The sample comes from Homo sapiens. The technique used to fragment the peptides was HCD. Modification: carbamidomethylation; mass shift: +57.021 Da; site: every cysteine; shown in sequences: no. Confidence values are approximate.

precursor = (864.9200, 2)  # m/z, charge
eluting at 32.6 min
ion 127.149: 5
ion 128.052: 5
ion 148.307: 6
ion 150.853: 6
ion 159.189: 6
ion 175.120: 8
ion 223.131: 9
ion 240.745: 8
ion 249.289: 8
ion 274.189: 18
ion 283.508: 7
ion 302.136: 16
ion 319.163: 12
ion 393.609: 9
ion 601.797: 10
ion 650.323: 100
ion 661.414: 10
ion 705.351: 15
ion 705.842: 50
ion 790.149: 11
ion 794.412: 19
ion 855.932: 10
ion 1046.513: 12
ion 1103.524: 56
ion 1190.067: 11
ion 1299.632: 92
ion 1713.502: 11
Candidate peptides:
1) SDVQPVGHDYVEEVR (prob. 0.99)
Chemical formula: C74H113N21O27 | Calculated monoisotopic mass: 1727.8115 Da | Intensity explained: 73% | Cleavages seen: 7 of 14 | Source protein: Zinc finger RNA-binding protein (ZFR, Q96KR1) | Observed mass: 1727.825 Da
Fragment matches: 175.120 -> y1, 274.189 -> y2, 302.136 -> b3, 601.797 -> y10 2+, 650.323 -> y11 2+, 705.351 -> y12-H2O 2+, 705.842 -> y12-NH3 2+, 794.412 -> y6, 1103.524 -> y9, 1299.632 -> y11